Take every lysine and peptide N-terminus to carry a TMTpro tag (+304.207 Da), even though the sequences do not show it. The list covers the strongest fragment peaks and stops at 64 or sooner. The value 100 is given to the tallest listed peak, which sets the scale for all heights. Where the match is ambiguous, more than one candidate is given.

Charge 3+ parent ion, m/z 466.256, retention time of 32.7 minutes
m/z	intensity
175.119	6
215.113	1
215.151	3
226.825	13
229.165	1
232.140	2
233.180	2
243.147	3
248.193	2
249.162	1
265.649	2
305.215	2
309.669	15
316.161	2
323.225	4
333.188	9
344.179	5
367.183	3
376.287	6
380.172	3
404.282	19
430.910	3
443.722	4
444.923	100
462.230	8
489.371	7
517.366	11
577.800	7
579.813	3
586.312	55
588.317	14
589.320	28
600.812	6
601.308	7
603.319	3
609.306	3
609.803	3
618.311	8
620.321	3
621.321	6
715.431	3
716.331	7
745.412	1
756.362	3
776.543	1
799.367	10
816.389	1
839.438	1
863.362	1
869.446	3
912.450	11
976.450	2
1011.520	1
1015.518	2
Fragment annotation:
175.12: y1 +R
232.14: y2 +G
333.19: y3 +T
462.23: y4 +E
309.67: y5++ +R
367.18: y6++ +D
404.28: b1 +V
517.37: b2 +I
215.11: y2-NH3
316.16: y3-NH3
601.31: y5-NH3
716.33: y6-NH3
816.39: y7-CH4SO
863.36: y7-NH3
976.45: y8-NH3
715.43: b4-CH4SO
376.29: a1
489.37: a2
444.92: prec-CH4SO+++
305.22: whole tag
Candidate sequences:
1. VIM(ox)DRETGR (prob. 0.99)
Bonds covered: 8 of 8
Protein: RNA-binding protein (rbp, Q6MQW4)
Location: 34-42
Precursor neutral mass: 1395.746 Da

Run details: The sample was sourced from Bdellovibrio bacteriovorus HD100. Sample details: strain: HD100 and K-12 MG1655; material: cell pellet; genotype: wild type; medium: Ca/HEPES buffer. The protease here was trypsin. Analysis was carried out on Orbitrap Fusion Lumos.